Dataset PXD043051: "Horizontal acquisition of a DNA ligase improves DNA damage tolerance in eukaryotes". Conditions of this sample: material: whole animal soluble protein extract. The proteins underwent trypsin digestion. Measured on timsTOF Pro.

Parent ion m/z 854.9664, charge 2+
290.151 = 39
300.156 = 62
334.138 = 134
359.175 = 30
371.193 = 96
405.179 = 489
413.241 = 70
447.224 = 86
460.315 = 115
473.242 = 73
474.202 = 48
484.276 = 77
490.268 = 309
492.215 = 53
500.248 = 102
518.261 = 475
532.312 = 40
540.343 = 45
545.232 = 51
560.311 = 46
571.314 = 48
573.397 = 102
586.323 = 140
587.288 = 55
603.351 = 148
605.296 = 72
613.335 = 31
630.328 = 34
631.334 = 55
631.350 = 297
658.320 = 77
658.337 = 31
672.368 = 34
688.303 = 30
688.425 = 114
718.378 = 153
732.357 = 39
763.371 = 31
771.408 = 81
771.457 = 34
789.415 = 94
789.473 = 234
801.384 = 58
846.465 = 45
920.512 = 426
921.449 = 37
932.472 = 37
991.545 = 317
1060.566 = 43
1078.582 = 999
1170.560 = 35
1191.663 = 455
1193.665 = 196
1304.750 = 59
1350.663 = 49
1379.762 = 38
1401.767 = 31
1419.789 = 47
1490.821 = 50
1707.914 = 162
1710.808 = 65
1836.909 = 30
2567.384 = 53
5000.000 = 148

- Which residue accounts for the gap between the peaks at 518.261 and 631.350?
  The step is 113.089; leucine or isoleucine (L/I) has residue mass 113.084 and matches it.

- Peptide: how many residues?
  Number of residues: 16.

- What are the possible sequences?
  AFADILSAMTDLSILK (99%)

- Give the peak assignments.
  290.15  b3
300.16  int ADI
334.14  int FAD
405.18  b4
413.24  int ADIL
447.22  int FADI
460.32  y4
490.27  a5
500.25  b5-H2O
518.26  b5
573.40  y5
603.35  a6
613.34  b6-H2O
631.35  b6
688.43  y6
718.38  b7
771.41  b8-H2O
771.46  y7-H2O
789.42  b8
789.47  y7
920.51  y8
991.55  y9
1060.57  y10-H2O
1078.58  y10
1191.66  y11
1304.75  y12
1401.77  y13-H2O
1419.79  y13
1490.82  y14

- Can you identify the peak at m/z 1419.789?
  It is y13 at m/z 1419.789: the last 13 residues (DILSAMTDLSILK), charge 1+.

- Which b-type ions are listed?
  b3, b4, b5, b6, b7 and b8.

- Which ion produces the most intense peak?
  The ion at m/z 1078.582 is y10, corresponding to the last 10 residues (SAMTDLSILK), charge 1+.